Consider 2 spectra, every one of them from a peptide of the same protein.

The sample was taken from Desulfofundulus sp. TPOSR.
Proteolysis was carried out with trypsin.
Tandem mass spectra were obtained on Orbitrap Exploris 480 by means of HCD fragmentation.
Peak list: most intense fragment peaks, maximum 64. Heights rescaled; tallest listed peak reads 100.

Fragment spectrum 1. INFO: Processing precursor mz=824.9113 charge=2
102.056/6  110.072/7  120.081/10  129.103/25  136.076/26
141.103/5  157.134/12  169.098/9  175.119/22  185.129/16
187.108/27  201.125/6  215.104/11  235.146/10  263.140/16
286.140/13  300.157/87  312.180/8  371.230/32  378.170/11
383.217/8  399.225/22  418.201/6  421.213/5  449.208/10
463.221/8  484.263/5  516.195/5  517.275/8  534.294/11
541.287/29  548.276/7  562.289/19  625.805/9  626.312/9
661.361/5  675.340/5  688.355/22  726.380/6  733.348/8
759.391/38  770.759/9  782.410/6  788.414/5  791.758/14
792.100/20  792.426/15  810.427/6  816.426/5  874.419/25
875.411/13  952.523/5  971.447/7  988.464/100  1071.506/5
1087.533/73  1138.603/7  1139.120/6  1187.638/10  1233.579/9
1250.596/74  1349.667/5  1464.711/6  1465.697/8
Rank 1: LADVYVNDAFGTAHR
Estimated confidence: 0.99
What each peak is: 175.119 y1, 312.180 y2, 383.217 y3, 484.263 y4, 541.287 y5, 688.355 y6, 759.391 y7, 874.419 y8, 988.464 y9, 1087.533 y10, 1250.596 y11, 625.805 y11^2, 1349.667 y12, 675.340 y12^2, 185.129 b2, 300.157 b3, 399.225 b4, 562.289 b5, 661.361 b6, 1233.579 y11-17, 157.134 a2, 371.230 a4, 534.294 a5, 187.108 DV-28 internal, 215.104 DV internal, 235.146 VY-28 internal, 263.140 VY internal, 286.140 ADV internal, 378.170 DVY internal, 449.208 ADVY internal, 110.072 immonium H, 120.081 immonium F, 136.076 immonium Y, 626.312 y11^2 M+1

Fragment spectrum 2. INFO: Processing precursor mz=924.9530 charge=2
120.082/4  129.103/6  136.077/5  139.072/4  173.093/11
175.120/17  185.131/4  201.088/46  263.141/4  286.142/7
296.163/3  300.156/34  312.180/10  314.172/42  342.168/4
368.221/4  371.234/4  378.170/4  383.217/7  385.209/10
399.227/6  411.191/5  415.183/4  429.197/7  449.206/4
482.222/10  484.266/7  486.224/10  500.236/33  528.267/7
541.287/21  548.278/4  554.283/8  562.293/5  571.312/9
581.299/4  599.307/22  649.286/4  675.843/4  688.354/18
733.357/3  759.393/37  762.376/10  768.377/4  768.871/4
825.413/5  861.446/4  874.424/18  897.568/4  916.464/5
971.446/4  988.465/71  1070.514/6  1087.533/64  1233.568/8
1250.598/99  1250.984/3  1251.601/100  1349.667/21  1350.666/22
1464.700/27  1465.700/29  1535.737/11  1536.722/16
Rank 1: AELADVYVNDAFGTAHR
Estimated confidence: 0.99
What each peak is: 175.120 y1, 312.180 y2, 383.217 y3, 484.266 y4, 541.287 y5, 688.354 y6, 759.393 y7, 874.424 y8, 988.465 y9, 1087.533 y10, 1250.598 y11, 1349.667 y12, 1464.700 y13, 1535.737 y14, 768.377 y14^2, 201.088 b2, 314.172 b3, 385.209 b4, 500.236 b5, 599.307 b6, 762.376 b7, 861.446 b8, 429.197 y8-17^2, 971.446 y9-17, 486.224 y9-17^2, 1070.514 y10-17, 1233.568 y11-17, 296.163 b3-18, 482.222 b5-18, 581.299 b6-18, 173.093 a2, 571.312 a6, 185.131 LA internal, 263.141 VY internal, 286.142 ADV internal, 300.156 LAD internal, 378.170 DVY internal, 399.227 LADV internal, 449.206 ADVY internal, 120.082 immonium F, 136.077 immonium Y, 1251.601 y11 M+1, 1350.666 y12 M+1, 1465.700 y13 M+1

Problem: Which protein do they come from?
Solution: Phosphoglycerate kinase (pgk, A0A1M6C497, Desulfofundulus thermosubterraneus).

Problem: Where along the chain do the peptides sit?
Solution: AELADVYVNDAFGTAHR (135-151), LADVYVNDAFGTAHR (137-151).

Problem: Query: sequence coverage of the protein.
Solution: Covered residues: 17/395 (4%).